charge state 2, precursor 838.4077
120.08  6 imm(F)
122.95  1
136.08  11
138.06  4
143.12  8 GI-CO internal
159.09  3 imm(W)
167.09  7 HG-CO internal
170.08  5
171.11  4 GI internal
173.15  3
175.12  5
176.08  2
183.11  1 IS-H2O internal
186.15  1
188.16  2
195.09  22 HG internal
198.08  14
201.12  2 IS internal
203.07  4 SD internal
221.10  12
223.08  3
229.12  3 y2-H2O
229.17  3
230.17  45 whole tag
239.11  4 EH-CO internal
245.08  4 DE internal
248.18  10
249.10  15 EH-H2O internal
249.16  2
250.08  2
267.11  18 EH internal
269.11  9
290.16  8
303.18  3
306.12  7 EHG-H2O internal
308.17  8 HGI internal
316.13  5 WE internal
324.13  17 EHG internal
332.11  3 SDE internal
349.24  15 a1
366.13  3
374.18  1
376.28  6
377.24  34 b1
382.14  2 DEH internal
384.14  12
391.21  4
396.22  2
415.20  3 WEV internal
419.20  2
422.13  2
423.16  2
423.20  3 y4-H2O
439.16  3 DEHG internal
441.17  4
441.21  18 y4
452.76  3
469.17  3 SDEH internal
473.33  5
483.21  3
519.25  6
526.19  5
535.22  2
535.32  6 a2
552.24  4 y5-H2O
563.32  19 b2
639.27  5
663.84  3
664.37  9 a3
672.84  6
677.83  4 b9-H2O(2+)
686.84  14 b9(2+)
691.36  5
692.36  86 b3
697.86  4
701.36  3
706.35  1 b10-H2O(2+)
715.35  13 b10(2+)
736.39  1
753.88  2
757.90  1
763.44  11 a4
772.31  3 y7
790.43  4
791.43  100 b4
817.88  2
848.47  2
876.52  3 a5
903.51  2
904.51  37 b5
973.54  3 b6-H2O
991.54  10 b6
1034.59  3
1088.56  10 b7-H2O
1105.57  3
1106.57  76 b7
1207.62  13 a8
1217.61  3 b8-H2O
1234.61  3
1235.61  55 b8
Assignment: [+229.1629]-FWEVISDEHGID
Match probability: 0.99
Mods: a TMT 6/10/11-plex tag on the N-terminus | Molecular formula: C74[13C]4H111N16[15N]O24 | Calculated mass: 1674.8092 Da | Precursor error: -5.0 ppm | Matched intensity: 78% | Bonds covered: 10 of 11 | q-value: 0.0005 | Order not shown by the fragments: I11-D12

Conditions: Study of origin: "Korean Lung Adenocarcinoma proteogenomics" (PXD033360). This one is from Homo sapiens. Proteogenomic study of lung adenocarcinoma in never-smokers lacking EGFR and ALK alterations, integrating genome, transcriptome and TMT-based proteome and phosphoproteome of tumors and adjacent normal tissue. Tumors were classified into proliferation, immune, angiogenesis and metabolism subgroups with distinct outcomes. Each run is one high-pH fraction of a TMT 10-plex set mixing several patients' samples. Sample conditions: material: lung tissue; clinical group: never-smoker lung adenocarcinoma without EGFR or ALK alteration; extract: tryptic peptides, high-pH reversed-phase fraction, global proteome; fraction: 12. Peptides were produced with trypsin as the protease. The spectra come from Q Exactive, and fragmentation was by HCD.